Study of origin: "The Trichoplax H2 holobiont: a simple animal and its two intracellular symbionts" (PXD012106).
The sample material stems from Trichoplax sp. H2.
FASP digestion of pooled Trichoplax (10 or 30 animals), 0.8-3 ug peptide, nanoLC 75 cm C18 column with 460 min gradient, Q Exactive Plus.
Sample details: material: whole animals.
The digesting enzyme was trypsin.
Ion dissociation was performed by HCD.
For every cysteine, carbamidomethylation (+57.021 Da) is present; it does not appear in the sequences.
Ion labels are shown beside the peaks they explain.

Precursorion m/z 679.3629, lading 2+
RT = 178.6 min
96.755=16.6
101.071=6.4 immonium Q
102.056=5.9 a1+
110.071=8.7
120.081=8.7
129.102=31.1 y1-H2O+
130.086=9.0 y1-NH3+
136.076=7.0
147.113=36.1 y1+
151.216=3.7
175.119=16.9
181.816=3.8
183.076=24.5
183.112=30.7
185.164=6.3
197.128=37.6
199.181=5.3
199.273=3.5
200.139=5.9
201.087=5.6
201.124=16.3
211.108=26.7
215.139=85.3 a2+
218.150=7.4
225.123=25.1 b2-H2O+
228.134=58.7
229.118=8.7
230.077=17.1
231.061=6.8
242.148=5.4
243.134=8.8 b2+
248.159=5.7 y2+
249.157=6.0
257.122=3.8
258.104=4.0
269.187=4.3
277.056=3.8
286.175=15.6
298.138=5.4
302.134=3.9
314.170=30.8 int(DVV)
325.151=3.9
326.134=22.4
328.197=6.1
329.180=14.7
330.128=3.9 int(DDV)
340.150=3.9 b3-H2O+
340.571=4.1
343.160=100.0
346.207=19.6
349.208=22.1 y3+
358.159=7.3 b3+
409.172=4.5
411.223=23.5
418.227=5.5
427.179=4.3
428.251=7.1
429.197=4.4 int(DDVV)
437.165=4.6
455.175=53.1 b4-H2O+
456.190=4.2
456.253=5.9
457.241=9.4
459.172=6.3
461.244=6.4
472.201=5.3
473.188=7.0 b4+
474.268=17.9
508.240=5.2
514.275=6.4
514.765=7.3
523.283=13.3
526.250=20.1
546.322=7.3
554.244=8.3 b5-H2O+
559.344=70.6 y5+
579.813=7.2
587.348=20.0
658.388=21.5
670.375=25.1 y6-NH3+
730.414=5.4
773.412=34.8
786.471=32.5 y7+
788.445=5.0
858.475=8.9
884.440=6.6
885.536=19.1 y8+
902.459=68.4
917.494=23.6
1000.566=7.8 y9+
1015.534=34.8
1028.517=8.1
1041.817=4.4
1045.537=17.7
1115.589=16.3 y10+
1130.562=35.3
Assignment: ELDDVVQPITTK, probability 0.99
Modifications: none; Elemental formula: C59H100N14O22; Calculated monoisotopic mass: 1356.7137 Da; Precursor error: -1.8 ppm; Explained intensity: 34%; Cleavages seen: 8 of 11; Protein: Endoplasmic reticulum chaperone BIP (TRIADDRAFT_63625, B3RNC0)
Probable second peptide in the scan: LNDLEDALQQAK, charge 2, m/z 679.35; its peaks: y2+ (218.150), b2+ (228.134), b3+ (343.160), y3+ (346.207), y4+ (474.268), y5+ (587.348), y6+ (658.388), y7+ (773.412), b8+ (884.440), y8+ (902.459), y9+ (1015.534), y10+ (1130.562)